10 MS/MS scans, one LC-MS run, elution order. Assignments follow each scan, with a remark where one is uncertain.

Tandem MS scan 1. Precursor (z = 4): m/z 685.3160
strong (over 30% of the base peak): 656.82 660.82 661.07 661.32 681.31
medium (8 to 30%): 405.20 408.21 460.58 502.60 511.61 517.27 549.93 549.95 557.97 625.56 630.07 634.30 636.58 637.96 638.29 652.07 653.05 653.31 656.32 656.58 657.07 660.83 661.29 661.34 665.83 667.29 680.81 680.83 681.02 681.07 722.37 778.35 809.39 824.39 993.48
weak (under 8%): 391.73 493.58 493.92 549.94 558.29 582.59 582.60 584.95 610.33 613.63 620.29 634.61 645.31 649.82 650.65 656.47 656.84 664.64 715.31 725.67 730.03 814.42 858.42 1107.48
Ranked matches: {"ERPVQS[Phospho]LKTSRDTS[Phospho]PSSGSAVSSSK": "very weak", "ERPVQSLKTS[Phospho]RDTS[Phospho]PSSGSAVSSSK": "very weak", "ERPVQS[Phospho]LKTS[Phospho]RDTSPSSGSAVSSSK": "very weak", "ERPVQSLKT[Phospho]SRDTS[Phospho]PSSGSAVSSSK": "very weak"}
Peak labels for the leading candidate:
* 661.32 = p-H3PO4^4+ iso2
* 661.07 = p-H3PO4^4+ iso1
* 681.31 = p-NH3^4+ iso1
* 660.82 = p-H3PO4^4+
* 680.81 = p-H2O^4+
* 993.48 = y11
* 722.37 = y8
* 809.39 = y9
* 824.39 = b14-H3PO4^2+
* 405.20 = y9^2+
* 681.07 = p-NH3^4+
* 408.21 = y4
* 653.31 = y24^4+ iso1
* 653.05 = y24^4+
* 610.33 = b5
* 582.59 = b14^3+
* 1107.48 = b20-H2O^2+

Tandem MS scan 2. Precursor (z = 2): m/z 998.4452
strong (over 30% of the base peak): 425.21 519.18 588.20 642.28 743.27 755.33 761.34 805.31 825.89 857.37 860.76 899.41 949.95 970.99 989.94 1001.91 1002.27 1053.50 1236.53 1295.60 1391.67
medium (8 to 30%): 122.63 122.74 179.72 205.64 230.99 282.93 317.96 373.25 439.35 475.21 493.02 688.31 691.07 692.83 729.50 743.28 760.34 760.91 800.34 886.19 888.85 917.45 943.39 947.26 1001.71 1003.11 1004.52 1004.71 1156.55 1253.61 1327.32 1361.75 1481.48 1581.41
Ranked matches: {"TSSAQVEGGVHSLHSY[Phospho]EK": "strong"}
Chemical formula: C81H127N24O33P | Calculated mass: 1994.8735 Da | Intensity explained: 37% | Backbone bonds with an ion: 5 of 17 | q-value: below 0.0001 | Protein match: Inosine-5'-monophosphate dehydrogenase 2 (IMPDH2, P12268) | Taxon: Homo sapiens
Peak labels:
* 899.41 = b10-NH3
* 519.18 = y3
* 425.21 = int. SLHS
* 588.20 = y4-H2O
* 1236.53 = y10
* 761.34 = y13^2+
* 1053.50 = b11
* 989.94 = p-NH3^2+
* 475.21 = b5
* 1253.61 = b13
* 760.34 = b8
* 743.28 = y5
* 943.39 = y7
* 800.34 = b9-NH3

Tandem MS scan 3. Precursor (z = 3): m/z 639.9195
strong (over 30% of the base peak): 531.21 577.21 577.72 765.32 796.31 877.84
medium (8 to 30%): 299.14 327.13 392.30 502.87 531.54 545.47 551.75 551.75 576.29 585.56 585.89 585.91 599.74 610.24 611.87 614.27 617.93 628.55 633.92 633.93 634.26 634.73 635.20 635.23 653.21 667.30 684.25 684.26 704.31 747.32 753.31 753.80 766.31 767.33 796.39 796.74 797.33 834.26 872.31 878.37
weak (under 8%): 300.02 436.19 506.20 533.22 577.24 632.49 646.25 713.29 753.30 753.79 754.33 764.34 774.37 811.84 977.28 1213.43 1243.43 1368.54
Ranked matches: {"YYSHVDYRDY[Phospho]DEGR": "very strong"}
Chemical formula: C81H109N22O31P | Calculated mass: 1916.7367 Da | Intensity explained: 39% | Backbone bonds with an ion: 7 of 13 | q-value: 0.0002 | Protein match: Periphilin-1 (PPHLN1, Q8NEY8) | Taxon: Homo sapiens
Peak labels:
* 765.32 = b6
* 796.31 = y12^2+
* 577.21 = y8^2+
* 877.84 = y13^2+
* 633.92 = p-H2O^3+
* 585.89 = y13^3+ iso1
* 299.14 = a2
* 585.56 = y13^3+
* 684.26 = y10^2+
* 635.23 = y9^2+ iso1
* 747.32 = b6-H2O
* 834.26 = y6
* 872.31 = b13^2+
* 634.73 = y9^2+
* 533.22 = b4-H2O

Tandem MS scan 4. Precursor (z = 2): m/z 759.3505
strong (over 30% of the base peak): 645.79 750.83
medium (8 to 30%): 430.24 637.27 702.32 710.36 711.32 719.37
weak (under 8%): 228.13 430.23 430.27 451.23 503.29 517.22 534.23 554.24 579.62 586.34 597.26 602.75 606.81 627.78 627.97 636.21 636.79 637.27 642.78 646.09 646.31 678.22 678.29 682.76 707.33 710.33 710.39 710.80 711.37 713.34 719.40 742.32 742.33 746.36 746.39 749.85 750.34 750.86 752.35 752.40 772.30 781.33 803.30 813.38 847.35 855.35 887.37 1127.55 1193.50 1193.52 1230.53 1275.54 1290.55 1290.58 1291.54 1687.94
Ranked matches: {"NLPSGY[Phospho]GYRPASR": "weak", "NLPSGYGY[Phospho]RPASR": "very weak"}
Protein match: Inositol hexakisphosphate and diphosphoinositol-pentakisphosphate kinase 2 (PPIP5K2, O43314) | Taxon: Homo sapiens
Peak labels for the leading candidate:
* 645.79 = y11^2+
* 750.83 = p-NH3^2+
* 710.36 = p-H3PO4^2+
* 430.24 = y4
* 637.27 = y11-NH3^2+
* 702.32 = y12^2+
* 750.34 = p-H2O^2+
* 1290.55 = y11
* 451.23 = b5-H2O
* 228.13 = b2
* 1193.50 = y10
* 586.34 = y5
* 597.26 = y10^2+
* 636.79 = y11-H2O^2+

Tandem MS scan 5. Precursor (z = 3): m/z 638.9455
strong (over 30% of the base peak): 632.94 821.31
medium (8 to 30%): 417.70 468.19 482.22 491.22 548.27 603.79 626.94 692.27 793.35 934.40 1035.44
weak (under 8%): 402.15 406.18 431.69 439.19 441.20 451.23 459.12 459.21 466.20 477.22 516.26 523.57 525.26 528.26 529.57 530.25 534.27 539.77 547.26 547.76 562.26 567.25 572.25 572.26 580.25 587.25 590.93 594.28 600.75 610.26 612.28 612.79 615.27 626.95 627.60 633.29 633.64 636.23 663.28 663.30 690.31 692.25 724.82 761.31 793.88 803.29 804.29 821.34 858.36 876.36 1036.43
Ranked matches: {"EAEHLYHTLESSY[Phospho]QK": "strong"}
Chemical formula: C81H120N21O31P | Calculated mass: 1913.8197 Da | Intensity explained: 56% | Backbone bonds with an ion: 7 of 14 | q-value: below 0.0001 | Protein match: CLIP-associating protein 1 (CLASP1, Q7Z460) | Taxon: Homo sapiens
Peak labels:
* 632.94 = p-H2O^3+
* 821.31 = y6
* 692.27 = y5
* 491.22 = b8^2+
* 934.40 = y7
* 793.35 = y12^2+
* 1035.44 = y8
* 482.22 = b8-H2O^2+
* 548.27 = b9^2+ iso1
* 804.29 = y6-NH3
* 562.26 = b5-H2O
* 547.76 = b9^2+
* 451.23 = int. AEHL
* 690.31 = b12-H2O^2+
* 724.82 = y11^2+
* 402.15 = y6-H2O^2+
* 803.29 = y6-H2O
* 876.36 = b14-NH3^2+
* 431.69 = b7-H2O^2+
* 572.25 = y13^3+

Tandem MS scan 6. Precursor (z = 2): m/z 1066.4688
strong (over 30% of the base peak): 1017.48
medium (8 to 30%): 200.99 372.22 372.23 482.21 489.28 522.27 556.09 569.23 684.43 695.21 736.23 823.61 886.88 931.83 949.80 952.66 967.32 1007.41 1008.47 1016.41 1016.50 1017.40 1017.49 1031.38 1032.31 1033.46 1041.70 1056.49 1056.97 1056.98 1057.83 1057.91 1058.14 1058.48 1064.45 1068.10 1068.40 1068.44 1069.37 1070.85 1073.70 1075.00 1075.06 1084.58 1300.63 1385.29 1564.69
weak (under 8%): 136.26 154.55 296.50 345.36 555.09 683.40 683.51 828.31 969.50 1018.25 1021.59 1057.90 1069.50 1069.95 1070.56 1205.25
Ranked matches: {"KVSS[Phospho]SS[Phospho]PQSGC[Carbamidomethyl]PSPTIPAGK": "very weak", "KVS[Phospho]SSS[Phospho]PQSGC[Carbamidomethyl]PSPTIPAGK": "very weak", "KVSSS[Phospho]S[Phospho]PQSGC[Carbamidomethyl]PSPTIPAGK": "very weak", "KVSS[Phospho]S[Phospho]SPQSGC[Carbamidomethyl]PSPTIPAGK": "very weak"}
Peak labels for the leading candidate:
* 1017.48 = p-H3PO4^2+
* 372.23 = y4
* 736.23 = b6
* 569.23 = b5
* 482.21 = b4
* 1007.41 = b10-H3PO4
* 683.40 = y7

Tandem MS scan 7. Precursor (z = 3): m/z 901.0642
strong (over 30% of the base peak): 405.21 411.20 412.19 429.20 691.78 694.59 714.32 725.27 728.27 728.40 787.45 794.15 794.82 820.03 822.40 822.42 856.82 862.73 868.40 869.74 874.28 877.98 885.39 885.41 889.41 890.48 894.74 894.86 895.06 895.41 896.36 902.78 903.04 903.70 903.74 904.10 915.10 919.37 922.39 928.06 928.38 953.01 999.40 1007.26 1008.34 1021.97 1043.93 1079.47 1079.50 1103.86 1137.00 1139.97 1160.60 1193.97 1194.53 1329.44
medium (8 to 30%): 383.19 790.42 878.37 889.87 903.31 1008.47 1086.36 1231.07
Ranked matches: {"EDALDDSVSSSSVHAS[Phospho]PLASS[Phospho]PVRK": "very weak", "EDALDDSVSSSSVHASPLAS[Phospho]S[Phospho]PVRK": "very weak", "EDALDDSVSSSSVHAS[Phospho]PLAS[Phospho]SPVRK": "very weak"}
Peak labels for the leading candidate:
* 895.06 = p-H2O^3+
* 429.20 = b4
* 868.40 = p-H3PO4^3+
* 1079.47 = y20^2+
* 1137.00 = y21^2+
* 1021.97 = y19^2+
* 885.41 = y16^2+
* 728.27 = b7-H2O

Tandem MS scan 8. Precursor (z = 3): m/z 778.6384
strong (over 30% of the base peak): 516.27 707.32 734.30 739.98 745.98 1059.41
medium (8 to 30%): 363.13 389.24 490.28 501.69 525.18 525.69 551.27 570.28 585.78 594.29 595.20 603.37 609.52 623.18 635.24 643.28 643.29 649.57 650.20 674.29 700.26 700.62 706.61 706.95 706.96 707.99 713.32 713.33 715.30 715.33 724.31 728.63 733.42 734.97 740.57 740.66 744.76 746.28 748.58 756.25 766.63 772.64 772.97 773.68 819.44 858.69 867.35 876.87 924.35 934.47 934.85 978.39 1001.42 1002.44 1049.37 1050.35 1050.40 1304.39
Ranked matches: {"DTY[Phospho]SDRSGSSS[Phospho]PDSEITELK": "weak", "DTY[Phospho]SDRSGSS[Phospho]SPDSEITELK": "very weak", "DTYS[Phospho]DRSGSSS[Phospho]PDSEITELK": "very weak", "DTYSDRS[Phospho]GSSS[Phospho]PDSEITELK": "very weak"}
Peak labels for the leading candidate:
* 745.98 = p-H3PO4^3+
* 516.27 = y9^2+
* 1059.41 = y18^2+
* 772.97 = p-NH3^3+
* 603.37 = y5
* 643.28 = y11^2+
* 706.95 = y18^3+ iso1
* 490.28 = y4
* 1049.37 = b9
* 389.24 = y3
* 819.44 = y7
* 1050.40 = y18-H2O^2+
* 594.29 = y11-H3PO4^2+
* 643.29 = int. PDSEIT
* 772.64 = p-H2O^3+
* 706.61 = y18^3+
* 715.30 = y13^2+
* 525.18 = b9^2+
* 934.47 = y8
* 924.35 = b17-H3PO4^2+

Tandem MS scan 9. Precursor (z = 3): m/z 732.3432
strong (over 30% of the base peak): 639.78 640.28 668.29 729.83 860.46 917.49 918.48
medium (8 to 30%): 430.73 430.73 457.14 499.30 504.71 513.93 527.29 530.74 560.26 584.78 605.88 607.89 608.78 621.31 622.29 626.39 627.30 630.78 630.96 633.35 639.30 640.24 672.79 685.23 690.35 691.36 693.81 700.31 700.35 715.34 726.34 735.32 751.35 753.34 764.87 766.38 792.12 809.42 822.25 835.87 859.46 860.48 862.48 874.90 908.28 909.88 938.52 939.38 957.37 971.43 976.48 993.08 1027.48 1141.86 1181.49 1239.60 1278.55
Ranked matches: {"LREQYGLGPY[Phospho]EAVT[Phospho]PLTK": "strong"}
Chemical formula: C93H149N23O34P2 | Calculated mass: 2194.0113 Da | Intensity explained: 44% | Backbone bonds with an ion: 7 of 17 | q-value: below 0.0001 | Protein match: TP53-binding protein 1 (TP53BP1, Q12888) | Taxon: Homo sapiens
Peak labels:
* 640.28 = y10^2+ iso1
* 639.78 = y10^2+
* 668.29 = y11^2+
* 917.49 = b8
* 860.46 = b7
* 430.73 = b7^2+
* 726.34 = p-H2O^3+
* 499.30 = a4
* 640.24 = int. PY[Phospho]EAV
* 809.42 = y7
* 693.81 = b11^2+
* 753.34 = y13^2+
* 1181.49 = y9
* 527.29 = b4
* 1278.55 = y10
* 639.30 = y5
* 690.35 = b5
* 622.29 = y5-NH3

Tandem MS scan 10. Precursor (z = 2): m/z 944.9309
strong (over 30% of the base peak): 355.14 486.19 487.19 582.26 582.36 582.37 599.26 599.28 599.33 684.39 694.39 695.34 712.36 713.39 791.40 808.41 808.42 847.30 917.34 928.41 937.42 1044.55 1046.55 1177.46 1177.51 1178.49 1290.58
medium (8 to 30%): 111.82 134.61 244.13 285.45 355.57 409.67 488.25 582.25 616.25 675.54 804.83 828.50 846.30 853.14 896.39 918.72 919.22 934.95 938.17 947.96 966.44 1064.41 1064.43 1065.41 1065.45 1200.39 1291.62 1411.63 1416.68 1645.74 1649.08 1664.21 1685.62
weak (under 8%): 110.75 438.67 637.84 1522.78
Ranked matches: {"NENQLIIFADDTY[Phospho]PR": "very strong"}
Chemical formula: C80H122N21O30P | Calculated mass: 1887.8404 Da | Intensity explained: 28% | Backbone bonds with an ion: 8 of 14 | Protein match: Splicing factor 3B subunit 3 (SF3B3, Q15393) | Taxon: Homo sapiens
Peak labels:
* 917.34 = y7
* 712.36 = b6
* 1177.51 = y9
* 808.42 = b7-NH3
* 695.34 = b6-NH3
* 486.19 = b4
* 1290.58 = y10
* 599.28 = b5
* 846.30 = y6
* 1064.41 = y8
* 582.25 = b5-NH3
* 1645.74 = y13
* 616.25 = y4

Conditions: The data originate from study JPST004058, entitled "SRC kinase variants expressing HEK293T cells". Sample source (organism): Homo sapiens. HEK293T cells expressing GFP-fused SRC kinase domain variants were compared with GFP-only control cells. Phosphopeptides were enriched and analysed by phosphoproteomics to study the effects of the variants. Conditions of this sample: strain: HEK293T; material: cell lysate; extract: TiO2 phosphopeptide enrichment. The enzyme used for digestion was trypsin.